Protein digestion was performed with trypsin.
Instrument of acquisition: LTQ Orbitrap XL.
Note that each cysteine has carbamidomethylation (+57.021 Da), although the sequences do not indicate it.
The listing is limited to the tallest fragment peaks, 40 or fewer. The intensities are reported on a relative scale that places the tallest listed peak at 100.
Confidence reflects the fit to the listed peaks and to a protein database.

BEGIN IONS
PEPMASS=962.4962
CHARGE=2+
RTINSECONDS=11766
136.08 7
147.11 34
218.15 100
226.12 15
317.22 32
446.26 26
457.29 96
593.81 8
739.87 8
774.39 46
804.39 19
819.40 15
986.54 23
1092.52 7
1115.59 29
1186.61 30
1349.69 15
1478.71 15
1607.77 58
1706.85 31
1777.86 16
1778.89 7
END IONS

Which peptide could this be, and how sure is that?
1. FRQGLGDVIEAYEEVAK (0.98)

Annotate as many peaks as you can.
147.11	y1+
218.15	y2+
317.22	y3+
446.26	y4+
774.39	b7+
986.54	b9+
1115.59	b10+
1186.61	b11+
593.81	b11++
1349.69	b12+
1478.71	b13+
739.87	b13++
1607.77	b14+
804.39	b14++
1706.85	b15+
1777.86	b16+
136.08	immonium Y

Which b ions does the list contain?
b7, b9, b10, b11, b12, b13, b14, b15 and b16.

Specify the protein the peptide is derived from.
Phosphoribosylaminoimidazole-succinocarboxamide synthase (purC, Q88NG9), residues 214 to 230.

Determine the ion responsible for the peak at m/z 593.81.
That peak, m/z 593.81, is b11++: the first 11 residues (FRQGLGDVIEA), charge 2+.

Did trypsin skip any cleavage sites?
After R2; 1 in total.